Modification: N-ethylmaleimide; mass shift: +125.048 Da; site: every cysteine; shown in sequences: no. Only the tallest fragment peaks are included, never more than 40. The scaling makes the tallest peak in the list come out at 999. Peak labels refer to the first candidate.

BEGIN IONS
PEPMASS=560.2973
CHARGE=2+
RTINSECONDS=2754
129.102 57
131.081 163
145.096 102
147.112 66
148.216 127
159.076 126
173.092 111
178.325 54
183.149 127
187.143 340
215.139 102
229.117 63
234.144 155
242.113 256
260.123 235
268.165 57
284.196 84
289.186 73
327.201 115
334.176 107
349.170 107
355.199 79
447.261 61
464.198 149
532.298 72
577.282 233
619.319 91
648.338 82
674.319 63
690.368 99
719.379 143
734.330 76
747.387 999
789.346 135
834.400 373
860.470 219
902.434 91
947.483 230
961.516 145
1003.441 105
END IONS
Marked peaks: 147.112 y1; 234.144 y2; 349.170 y3; 464.198 y4; 577.282 y5; 690.368 y6; 747.387 y7; 860.470 y8; 961.516 y9; 159.076 b2; 260.123 b3; 129.102 y1-H2O; 242.113 b3-H2O; 355.199 b4-H2O; 131.081 a2; 145.096 AT-CO internal; 173.092 AT internal; 187.143 TI-CO internal; 215.139 TI internal; 229.117 ID internal; 284.196 IGI internal
Interpretation: SATIGIIDDSK
ID confidence: firm
Next best: n/a
PTMs: none | Elemental formula: C47H82N12O19 | Precursor mass error: -1.7 ppm | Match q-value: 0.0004 | Residues whose order the peaks leave open: S1-A2

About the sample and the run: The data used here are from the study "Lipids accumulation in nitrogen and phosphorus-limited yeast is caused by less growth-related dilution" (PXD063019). The study covers Yarrowia lipolytica and Rhodotorula toruloides. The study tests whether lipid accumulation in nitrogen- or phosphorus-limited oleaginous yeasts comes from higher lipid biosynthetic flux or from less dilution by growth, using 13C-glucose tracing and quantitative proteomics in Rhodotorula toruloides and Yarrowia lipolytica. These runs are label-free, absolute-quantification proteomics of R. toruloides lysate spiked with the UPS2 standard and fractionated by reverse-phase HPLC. Protein digestion was performed with trypsin. Fragmentation: HCD.